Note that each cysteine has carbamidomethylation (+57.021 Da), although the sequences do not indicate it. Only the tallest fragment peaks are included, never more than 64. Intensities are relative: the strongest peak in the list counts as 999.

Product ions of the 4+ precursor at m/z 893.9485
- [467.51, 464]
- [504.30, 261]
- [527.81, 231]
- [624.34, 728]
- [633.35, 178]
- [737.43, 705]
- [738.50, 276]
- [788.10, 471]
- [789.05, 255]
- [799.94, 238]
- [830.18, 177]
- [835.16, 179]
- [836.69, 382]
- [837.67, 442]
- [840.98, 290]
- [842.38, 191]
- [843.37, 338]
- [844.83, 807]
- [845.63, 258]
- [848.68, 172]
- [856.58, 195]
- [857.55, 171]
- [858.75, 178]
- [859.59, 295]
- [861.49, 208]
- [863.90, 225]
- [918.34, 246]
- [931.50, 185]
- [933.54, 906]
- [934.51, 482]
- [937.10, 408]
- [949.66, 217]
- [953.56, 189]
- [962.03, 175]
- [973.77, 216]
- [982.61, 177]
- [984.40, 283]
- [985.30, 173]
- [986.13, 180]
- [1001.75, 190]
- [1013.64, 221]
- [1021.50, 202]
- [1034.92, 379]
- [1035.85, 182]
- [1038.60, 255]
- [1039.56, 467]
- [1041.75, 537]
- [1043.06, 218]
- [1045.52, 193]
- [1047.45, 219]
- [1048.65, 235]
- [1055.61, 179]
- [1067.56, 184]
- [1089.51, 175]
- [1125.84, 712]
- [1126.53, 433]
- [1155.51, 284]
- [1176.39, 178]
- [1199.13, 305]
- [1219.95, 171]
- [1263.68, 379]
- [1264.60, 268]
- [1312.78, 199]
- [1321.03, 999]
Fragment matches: 467.51 y9++, 527.81 b8++, 624.34 y6, 737.43 y7, 738.50 y7 isotope, 788.10 b12++, 836.69 y8, 933.54 y9, 934.51 y9 isotope, 1039.56 b16++, 1047.45 y10, 1125.84 b18++, 1199.13 b19++, 1263.68 b20++, 1321.03 b21++
Shortlist:
#1 YKLDKENYPIFYLFQDGDFENPVLYSGAVK (0.99)
Mods: none
Theoretical neutral mass: 3571.7551 Da
Error: +2.7 ppm
Matched intensity: 39%
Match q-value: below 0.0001
Precursor neutral mass: 3571.765 Da

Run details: Sample: Bos taurus. Sample conditions: material: granulosa cells; setting: small antral follicles 3-6 mm; extract: SDS-PAGE 10 bands, in-gel trypsin digest. The enzyme used for digestion was trypsin. Data acquired on LTQ Orbitrap Velos. Fragment tolerance: 0.5 m/z.